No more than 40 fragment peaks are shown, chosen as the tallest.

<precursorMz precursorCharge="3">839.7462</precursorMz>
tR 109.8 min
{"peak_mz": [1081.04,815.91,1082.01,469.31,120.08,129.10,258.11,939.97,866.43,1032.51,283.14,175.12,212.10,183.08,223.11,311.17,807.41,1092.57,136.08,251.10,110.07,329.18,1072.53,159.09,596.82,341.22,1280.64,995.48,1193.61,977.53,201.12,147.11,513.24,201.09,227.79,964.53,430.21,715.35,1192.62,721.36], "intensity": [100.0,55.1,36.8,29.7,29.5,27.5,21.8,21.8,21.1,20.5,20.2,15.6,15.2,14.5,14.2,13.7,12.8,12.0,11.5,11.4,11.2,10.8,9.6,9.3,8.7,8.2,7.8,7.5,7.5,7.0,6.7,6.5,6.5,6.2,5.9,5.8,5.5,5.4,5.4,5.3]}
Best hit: EAGVPGQFTPPEDLDRVYELER
Reliability: 0.90
PTMs: none; Theoretical neutral mass: 2516.2183 Da; Bond coverage: 10 of 21; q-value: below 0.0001; Protein's organism: Mus musculus; Measured neutral mass: 2516.217 Da; Residues the ladder does not order: E1-A2, G6-Q7, P10-D13, L14-D15, R16-E21
Assigned peaks:
120.08	immonium F
136.08	immonium Y
175.12	y1
183.08	b2-H2O
201.09	b2
258.11	b3
283.14	internal PGQ
311.17	internal GVPG
430.21	internal PGQF
596.82	y9++
815.91	y13++
866.43	y14++
939.97	y15++
964.53	y7
995.48	y16-NH3++
1032.51	y17++
1072.53	y18-NH3++
1081.04	y18++
1192.62	y9

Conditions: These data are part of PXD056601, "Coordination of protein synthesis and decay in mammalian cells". Source organism: Mus musculus. The protease used was trypsin. Instrument and fragmentation method: Orbitrap Exploris 480, HCD.